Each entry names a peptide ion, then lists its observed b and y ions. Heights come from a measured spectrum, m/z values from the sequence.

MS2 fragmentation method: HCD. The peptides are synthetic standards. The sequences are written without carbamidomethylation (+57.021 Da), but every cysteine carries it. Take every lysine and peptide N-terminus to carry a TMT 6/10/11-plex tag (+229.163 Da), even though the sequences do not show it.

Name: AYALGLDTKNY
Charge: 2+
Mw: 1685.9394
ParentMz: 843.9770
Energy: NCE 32
m_z: [301.207, 464.271, 535.308, 648.392, 653.382, 696.419, 705.413, 753.440, 754.430, 818.497, 869.457, 933.524, 982.541, 1034.572, 1039.562, 1152.646, 1223.683, 1386.747]
y: [42, 42, 62, 42, 14, 19, 25, 23, 100, 16, 20, 64, 8, 10, 55, 26, 25, 17]
ion: ["b1", "b2", "b3", "b4", "y3", "b9 2+", "b5", "b10 2+", "y4", "b6", "y5", "b7", "y6", "b8", "y7", "y8", "y9", "y10"]

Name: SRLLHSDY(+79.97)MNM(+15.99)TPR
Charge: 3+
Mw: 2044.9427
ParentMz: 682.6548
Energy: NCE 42
m_z: [175.119, 237.155, 272.172, 293.697, 317.202, 350.239, 373.219, 418.769, 462.285, 473.303, 519.798, 586.387, 641.313, 699.471, 706.833, 763.855, 836.530]
y: [46, 29, 71, 10, 8, 8, 13, 27, 12, 13, 100, 6, 38, 11, 10, 14, 6]
ion: ["y1", "b2 2+", "y2", "b3 2+", "b1", "b4 2+", "y3", "b5 2+", "b6 2+", "b2", "b7 2+", "b3", "b8 2+", "b4", "b9 2+", "b10 2+", "b5"]

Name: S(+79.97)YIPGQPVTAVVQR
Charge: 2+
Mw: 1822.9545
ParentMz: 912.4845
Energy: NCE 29
m_z: [175.119, 303.178, 397.169, 402.246, 501.314, 560.232, 572.352, 576.330, 673.316, 869.520, 955.449, 1054.600, 1151.653, 1264.737, 1427.801]
y: [16, 5, 16, 6, 3, 3, 3, 10, 57, 25, 12, 4, 100, 10, 10]
ion: ["y1", "y2", "b1", "y3", "y4", "b2", "y5", "y11 2+", "b3", "y8", "b6", "y10", "y11", "y12", "y13"]

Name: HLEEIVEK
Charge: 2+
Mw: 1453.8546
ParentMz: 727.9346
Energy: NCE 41
m_z: [367.229, 376.276, 480.313, 505.318, 604.387, 609.356, 717.471, 738.398, 846.513, 851.482, 950.551, 975.556, 1079.593, 1088.640]
y: [100, 78, 31, 42, 36, 48, 20, 79, 15, 30, 15, 16, 5, 20]
ion: ["b1", "y1", "b2", "y2", "y3", "b3", "y4", "b4", "y5", "b5", "b6", "y6", "b7", "y7"]

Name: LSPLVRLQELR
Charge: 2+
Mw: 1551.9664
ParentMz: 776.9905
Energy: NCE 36
m_z: [175.119, 288.203, 343.254, 430.286, 448.300, 545.304, 562.351, 568.871, 605.867, 633.393, 640.423, 658.388, 689.935, 739.492, 814.489, 895.593, 1008.677, 1123.695, 1136.735, 1210.727, 1265.778, 1378.862]
y: [59, 100, 41, 50, 2, 2, 11, 5, 7, 16, 14, 14, 14, 14, 2, 7, 2, 9, 7, 11, 64, 25]
ion: ["y1", "y2", "b1", "b2", "b6 2+", "y4", "y9 2+", "b8 2+", "y10 2+", "b9 2+", "b4", "y5", "b10 2+", "b5", "y6", "b6", "b7", "y9", "b8", "y10", "b9", "b10"]

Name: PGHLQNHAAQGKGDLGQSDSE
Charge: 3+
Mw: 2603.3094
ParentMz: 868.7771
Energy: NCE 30
m_z: [235.092, 437.151, 438.748, 507.278, 521.303, 542.796, 578.315, 622.231, 634.387, 642.344, 735.316, 762.446, 849.484, 864.921, 876.489, 877.994, 907.364, 935.508, 992.050, 1013.548, 1020.561, 1084.585, 1321.643, 1449.702, 1520.739, 1591.776]
y: [7, 9, 19, 95, 14, 95, 67, 7, 9, 40, 28, 12, 33, 26, 26, 14, 12, 100, 16, 14, 16, 26, 37, 16, 33, 14]
ion: ["y2", "y4", "b6 2+", "b7 2+", "b3", "b8 2+", "b9 2+", "y6", "b4", "b10 2+", "y7", "b5", "b12 2+", "y15 2+", "b6", "b13 2+", "y9", "b14 2+", "b15 2+", "b7", "b16 2+", "b8", "y11", "y12", "y13", "y14"]

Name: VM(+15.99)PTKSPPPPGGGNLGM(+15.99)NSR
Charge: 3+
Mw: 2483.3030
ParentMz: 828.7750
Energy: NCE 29
m_z: [175.119, 262.151, 329.239, 376.194, 476.274, 516.320, 538.251, 559.836, 580.251, 586.777, 608.362, 635.304, 656.889, 674.374, 683.830, 810.963, 839.474, 896.495, 905.975, 921.421, 953.037, 978.442, 981.548, 1005.025, 1031.632, 1075.495, 1078.543, 1118.664, 1172.548, 1269.600, 1366.653, 1453.685]
y: [8, 3, 37, 5, 22, 19, 5, 100, 3, 30, 15, 23, 7, 4, 53, 3, 3, 8, 5, 3, 4, 4, 3, 16, 10, 33, 5, 34, 44, 33, 27, 5]
ion: ["y1", "y2", "b1", "y3", "b2", "b5 2+", "y11 2+", "b6 2+", "y5", "y12 2+", "b7 2+", "y13 2+", "b8 2+", "b4", "y14 2+", "b12 2+", "b13 2+", "b14 2+", "y16 2+", "y9", "b15 2+", "y10", "b16 2+", "y18 2+", "b5", "y11", "y19 2+", "b6", "y12", "y13", "y14", "y15"]